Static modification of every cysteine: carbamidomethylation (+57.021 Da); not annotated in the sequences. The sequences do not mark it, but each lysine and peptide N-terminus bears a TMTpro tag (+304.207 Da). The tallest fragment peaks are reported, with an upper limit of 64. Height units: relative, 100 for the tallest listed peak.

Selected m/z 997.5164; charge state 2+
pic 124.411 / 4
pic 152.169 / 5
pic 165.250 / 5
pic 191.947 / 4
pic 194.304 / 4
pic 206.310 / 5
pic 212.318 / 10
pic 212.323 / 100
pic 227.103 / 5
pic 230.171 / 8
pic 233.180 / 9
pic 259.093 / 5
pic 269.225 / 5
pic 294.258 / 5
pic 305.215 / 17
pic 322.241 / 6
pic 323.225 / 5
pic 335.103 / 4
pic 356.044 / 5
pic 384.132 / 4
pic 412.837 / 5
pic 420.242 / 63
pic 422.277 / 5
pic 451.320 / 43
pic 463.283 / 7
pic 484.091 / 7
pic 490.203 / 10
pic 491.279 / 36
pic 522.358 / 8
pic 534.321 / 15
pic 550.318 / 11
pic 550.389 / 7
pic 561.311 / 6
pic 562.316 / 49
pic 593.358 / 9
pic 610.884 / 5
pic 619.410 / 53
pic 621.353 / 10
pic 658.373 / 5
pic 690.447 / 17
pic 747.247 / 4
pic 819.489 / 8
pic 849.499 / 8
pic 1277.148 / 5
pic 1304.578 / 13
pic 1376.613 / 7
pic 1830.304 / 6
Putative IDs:
1. DAAPEEEEEAPAK: secure
Elemental formula: C73[13C]14H138N16[15N]4O32; Monoisotopic mass: 1993.0137 Da; Error: +2.3 ppm; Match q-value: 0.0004; Precursor neutral mass: 1993.018 Da; Residues whose order the peaks leave open: P4-E8
Fragment assignments: 227.103 int. PE; 259.093 int. EE; 305.215 tag ion; 420.242 b1; 451.320 y1; 463.283 a2; 491.279 b2; 522.358 y2; 534.321 a3; 562.316 b3; 619.410 y3; 690.447 y4; 819.489 y5; 1304.578 b9

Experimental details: This one is from Rattus norvegicus. Sample details: material: whole brain. Digestion protease: trypsin. Precursors were fragmented using HCD; instrument: Orbitrap Fusion.